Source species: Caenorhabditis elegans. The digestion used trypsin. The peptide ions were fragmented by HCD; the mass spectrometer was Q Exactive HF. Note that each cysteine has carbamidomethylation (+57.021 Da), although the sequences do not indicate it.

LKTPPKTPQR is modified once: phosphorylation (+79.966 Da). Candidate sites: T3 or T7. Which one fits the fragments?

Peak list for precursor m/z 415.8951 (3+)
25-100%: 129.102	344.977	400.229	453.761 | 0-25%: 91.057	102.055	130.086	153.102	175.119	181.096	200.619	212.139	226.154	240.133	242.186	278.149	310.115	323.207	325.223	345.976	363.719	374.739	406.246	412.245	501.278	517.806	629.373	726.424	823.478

y7²⁺ at 412.245, y4 at 501.278 and y7 at 823.478 can be matched with the modification on T3, but not with it on T7. It is on T3, making the peptide LKT(ph)PPKTPQR.

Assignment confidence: firm, 99%
Peak identities: 175.119 = y1, 400.229 = y3, 200.619 = y3²⁺, 501.278 = y4, 629.373 = y5, 726.424 = y6, 363.719 = y6²⁺, 823.478 = y7, 412.245 = y7²⁺, 242.186 = b2, 453.761 = y8-H3PO4²⁺, 517.806 = y9-H3PO4²⁺, 325.223 = b3-H3PO4, 374.739 = b7-H3PO4²⁺, 226.154 = PK internal, 310.115 = KT(ph) internal, 323.207 = PPK internal